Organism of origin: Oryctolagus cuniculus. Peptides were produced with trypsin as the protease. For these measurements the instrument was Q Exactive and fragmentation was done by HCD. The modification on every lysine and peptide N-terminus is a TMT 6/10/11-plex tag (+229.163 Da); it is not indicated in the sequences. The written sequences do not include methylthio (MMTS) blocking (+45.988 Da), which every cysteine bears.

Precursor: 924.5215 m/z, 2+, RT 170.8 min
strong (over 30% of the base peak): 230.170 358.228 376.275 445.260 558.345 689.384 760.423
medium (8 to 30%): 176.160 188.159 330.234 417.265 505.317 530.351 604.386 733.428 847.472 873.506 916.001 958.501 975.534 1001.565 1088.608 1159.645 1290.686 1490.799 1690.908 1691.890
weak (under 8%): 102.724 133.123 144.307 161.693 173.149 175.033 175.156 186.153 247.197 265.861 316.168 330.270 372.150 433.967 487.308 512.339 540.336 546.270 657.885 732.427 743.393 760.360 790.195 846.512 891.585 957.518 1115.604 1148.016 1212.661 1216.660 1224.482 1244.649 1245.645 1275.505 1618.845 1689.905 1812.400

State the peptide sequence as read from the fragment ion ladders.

With m/z 924.5215 and charge 2+, the precursor has a neutral mass of 1847.028 Da.

Reading from the C-terminal end, the y series starts at water plus a proton (19.018):
y1 376.275: +357.257 = K(+229.16)
y2 505.317: +129.042 = E
y3 604.386: +99.069 = V
y4 733.428: +129.042 = E
y5 847.472: +114.044 = N
y6 975.534: +128.062 = Q
y7 1088.608: +113.074 = L/I
y8 1159.645: +71.037 = A
y9 1290.686: +131.041 = M
y11 1490.799: +200.113 = a gap (could be L/I + S, or T + V, in either order)
Subtract the last y ion from the whole peptide (MH+): 357.24 = Q with the terminal +229.16

b ions read from the N-terminal end; the starting point is a proton (1.007):
b1 358.228: +357.221 = Q with the terminal +229.16
b2 445.260: +87.032 = S
b3 558.345: +113.085 = L/I
b4 689.384: +131.039 = M
b5 760.423: +71.039 = A
b6 873.506: +113.083 = L/I
b7 1001.565: +128.059 = Q
b8 1115.604: +114.039 = N
b9 1244.649: +129.045 = E
Mass difference, last b ion to MH+ minus H2O: 585.38 = a gap that this step does not resolve

Answer: the peptide is QSIMAIQNEVEK, with calculated mass 1847.023 Da. Telling L from I takes more than these masses.

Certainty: secure, 99%
Peak assignments:
230.17: cleaved tag
316.17: IMA internal
330.23: a1
358.23: b1
372.15: QNE internal
376.28: y1
417.27: a2
445.26: b2
487.31: y2-H2O
505.32: y2
530.35: a3
540.34: b3-H2O
558.35: b3
604.39: y3
689.38: b4
732.43: a5
733.43: y4
743.39: b5-NH3
760.42: b5
847.47: y5
873.51: b6
916.00: prec-NH3 2+
957.52: y6-H2O
958.50: y6-NH3
975.53: y6
1001.57: b7
1088.61: y7
1115.60: b8
1159.65: y8
1216.66: a9
1244.65: b9
1245.65: b9 isotope
1290.69: y9
1490.80: y11